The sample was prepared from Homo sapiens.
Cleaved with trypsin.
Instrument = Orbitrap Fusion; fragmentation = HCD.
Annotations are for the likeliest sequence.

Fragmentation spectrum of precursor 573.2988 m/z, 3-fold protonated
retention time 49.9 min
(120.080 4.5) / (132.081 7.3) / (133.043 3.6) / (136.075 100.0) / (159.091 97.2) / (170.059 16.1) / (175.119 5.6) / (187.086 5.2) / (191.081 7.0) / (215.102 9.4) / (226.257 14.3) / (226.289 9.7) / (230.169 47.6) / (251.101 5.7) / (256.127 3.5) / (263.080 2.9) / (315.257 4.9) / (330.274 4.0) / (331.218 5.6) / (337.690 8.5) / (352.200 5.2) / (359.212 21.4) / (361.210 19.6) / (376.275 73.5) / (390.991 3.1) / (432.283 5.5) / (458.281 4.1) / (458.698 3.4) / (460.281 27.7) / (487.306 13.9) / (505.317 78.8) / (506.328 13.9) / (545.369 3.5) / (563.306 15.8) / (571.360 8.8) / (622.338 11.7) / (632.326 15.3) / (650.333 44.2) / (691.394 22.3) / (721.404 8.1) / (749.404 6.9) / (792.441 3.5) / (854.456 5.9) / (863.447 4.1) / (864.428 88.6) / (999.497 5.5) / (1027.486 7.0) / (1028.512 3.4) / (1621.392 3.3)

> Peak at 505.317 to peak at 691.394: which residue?
Between the peaks lies a gap of 186.077, matching tryptophan (W), for which the residue mass is 186.079.

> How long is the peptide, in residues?
10 residues long.

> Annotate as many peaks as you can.
376.275 [y1 +K[TMT6plex]]; 505.317 [y2 +E]; 691.394 [y3 +W]; 854.456 [y4 +Y]; 359.212 [b1 +[TMT6plex]-E]; 563.306 [b3 +FG]; 650.333 [b4 +S]; 749.404 [b5 +V]; 864.428 [b6 +D]; 1027.486 [b7 +Y]; 487.306 [y2-H2O]; 337.690 [y3-NH3++]; 632.326 [b4-H2O]; 331.218 [a1]; 622.338 [a4]; 721.404 [a5]; 999.497 [a7]; 215.102 [internal VD]; 120.080 [imm F]; 136.075 [imm Y]; 159.091 [imm W]; 230.169 [whole tag]

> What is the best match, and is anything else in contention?
[TMT6plex]-EFGSVDYWEK[TMT6plex]
Probability: 99%

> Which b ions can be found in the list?
b1, b3, b4, b5, b6 and b7.

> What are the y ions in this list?
y1, y2, y3 and y4.